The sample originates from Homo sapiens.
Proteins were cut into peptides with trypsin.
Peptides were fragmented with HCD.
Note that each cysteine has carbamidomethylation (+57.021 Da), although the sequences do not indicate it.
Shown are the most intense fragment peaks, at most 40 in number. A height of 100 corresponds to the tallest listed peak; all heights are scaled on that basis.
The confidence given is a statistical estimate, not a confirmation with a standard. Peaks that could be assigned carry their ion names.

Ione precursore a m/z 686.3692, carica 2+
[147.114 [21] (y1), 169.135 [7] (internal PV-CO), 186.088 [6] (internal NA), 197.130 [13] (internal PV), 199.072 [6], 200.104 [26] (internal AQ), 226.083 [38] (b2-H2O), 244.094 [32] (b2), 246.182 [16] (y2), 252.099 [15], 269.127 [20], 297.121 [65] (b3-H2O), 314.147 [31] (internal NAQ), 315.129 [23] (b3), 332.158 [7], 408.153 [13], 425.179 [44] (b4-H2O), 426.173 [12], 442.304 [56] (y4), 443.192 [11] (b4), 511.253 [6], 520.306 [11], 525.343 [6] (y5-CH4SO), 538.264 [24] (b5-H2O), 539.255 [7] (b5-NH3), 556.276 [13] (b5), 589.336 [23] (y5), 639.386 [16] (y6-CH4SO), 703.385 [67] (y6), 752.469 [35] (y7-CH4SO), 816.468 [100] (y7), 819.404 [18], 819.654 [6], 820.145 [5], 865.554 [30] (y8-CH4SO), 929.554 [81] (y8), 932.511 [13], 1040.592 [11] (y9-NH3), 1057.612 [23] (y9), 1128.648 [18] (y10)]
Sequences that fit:
1. ENAQLLNM(+15.99)PVVK (strong, 90%)
PTMs: oxidation on M8
Theoretical neutral mass: 1370.7228 Da
Precursor error: +0.8 ppm
Cleavages seen: 9 of 11
Protein: HAUS augmin-like complex subunit 3 (HAUS3, Q68CZ6)